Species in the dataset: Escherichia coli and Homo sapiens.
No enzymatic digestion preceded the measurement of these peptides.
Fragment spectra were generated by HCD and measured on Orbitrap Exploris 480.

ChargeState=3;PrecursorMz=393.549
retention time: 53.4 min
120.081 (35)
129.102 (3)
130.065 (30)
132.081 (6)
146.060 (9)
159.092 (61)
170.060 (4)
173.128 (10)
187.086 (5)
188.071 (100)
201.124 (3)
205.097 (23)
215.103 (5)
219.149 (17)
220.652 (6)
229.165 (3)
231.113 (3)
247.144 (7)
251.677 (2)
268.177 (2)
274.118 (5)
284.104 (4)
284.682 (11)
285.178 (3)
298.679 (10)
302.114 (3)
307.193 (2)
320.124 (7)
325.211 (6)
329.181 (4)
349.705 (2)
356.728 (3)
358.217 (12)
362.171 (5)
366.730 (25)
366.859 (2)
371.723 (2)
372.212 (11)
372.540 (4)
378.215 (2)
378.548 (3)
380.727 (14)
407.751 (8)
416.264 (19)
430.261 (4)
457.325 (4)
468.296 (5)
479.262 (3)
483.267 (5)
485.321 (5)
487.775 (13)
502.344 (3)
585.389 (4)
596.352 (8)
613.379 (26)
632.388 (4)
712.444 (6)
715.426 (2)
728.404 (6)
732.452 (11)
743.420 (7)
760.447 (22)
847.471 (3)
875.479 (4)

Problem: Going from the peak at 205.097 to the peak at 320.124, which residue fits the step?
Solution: For a gap of 115.027, the match is aspartate (D), with residue mass 115.027.

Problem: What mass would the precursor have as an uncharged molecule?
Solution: In daltons, 1177.625, from (m/z − 1.00728) × 3.

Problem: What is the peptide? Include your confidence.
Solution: KRSIQFVDW (prob. 99%)

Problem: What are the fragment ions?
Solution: 159.092: W immonium; 120.081: F immonium; 613.379: b5; 205.097: y1; 760.447: b6; 219.149: internal FV-CO; 380.727: b6²⁺; 487.775: b8²⁺; 372.212: b6-NH3²⁺; 732.452: a6; 173.128: internal SI-CO; 298.679: b5-NH3²⁺; 596.352: b5-NH3; 320.124: y2; 743.420: b6-NH3; 247.144: internal FV; 362.171: internal FVD; 485.321: b4; 187.086: y1-H2O; 468.296: b4-NH3; 215.103: internal VD; 457.325: a4; 430.261: b7²⁺; 329.181: internal SIQ; 201.124: internal SI; 302.114: y2-H2O; 479.262: b8-NH3²⁺; 371.723: b6-H2O²⁺; 268.177: b2-NH3; 307.193: b5²⁺

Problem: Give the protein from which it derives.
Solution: Tubulin alpha-1B chain (TUBA1B, P68363, Homo sapiens), residues 338 to 346 (not unique: other genes encoding it, 1).

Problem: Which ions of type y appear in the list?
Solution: y1 and y2.

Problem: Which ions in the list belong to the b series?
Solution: b4, b5, b6, b7 and b8.

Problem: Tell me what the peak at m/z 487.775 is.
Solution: The peak at m/z 487.775 comes from b8²⁺, that is, the first 8 residues (KRSIQFVD), charge 2+.